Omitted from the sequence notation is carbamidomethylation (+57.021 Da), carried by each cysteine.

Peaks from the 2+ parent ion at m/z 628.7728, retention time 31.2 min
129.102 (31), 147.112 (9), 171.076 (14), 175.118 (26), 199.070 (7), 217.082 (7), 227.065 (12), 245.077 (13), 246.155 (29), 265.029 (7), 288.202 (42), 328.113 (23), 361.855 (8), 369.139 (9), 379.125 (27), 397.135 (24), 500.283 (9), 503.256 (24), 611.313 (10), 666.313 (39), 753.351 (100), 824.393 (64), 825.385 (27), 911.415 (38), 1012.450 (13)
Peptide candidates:
* EDTSASYQEAR (secure)
Elemental formula: C50H77N15O23
Calculated monoisotopic mass: 1255.5317 Da
Precursor mass error: -0.5 ppm
Matched intensity: 63%
Bond coverage: 8 of 10
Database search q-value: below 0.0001
Neutral mass: 1255.531 Da
Order not fixed by the main ion series: E1-D2, Q8-E9
Fragment annotation: {"y6": 753.351, "y7": 824.393, "y5": 666.313, "y8": 911.415, "y2": 246.155, "y1": 175.118, "y4": 503.256, "b3-H2O": 328.113, "y9": 1012.450, "b2": 245.077, "b2-H2O": 227.065, "a2": 217.082}

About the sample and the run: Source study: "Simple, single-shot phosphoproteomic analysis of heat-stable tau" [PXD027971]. The study's record names Macaca mulatta and Rattus norvegicus. Recorded for this sample: material: dorsolateral prefrontal cortex; time: 28.6 years of age; age group: aged; extract: heat-stable fraction, total lysate (unenriched). The enzyme used for digestion was trypsin. MS used: Q Exactive.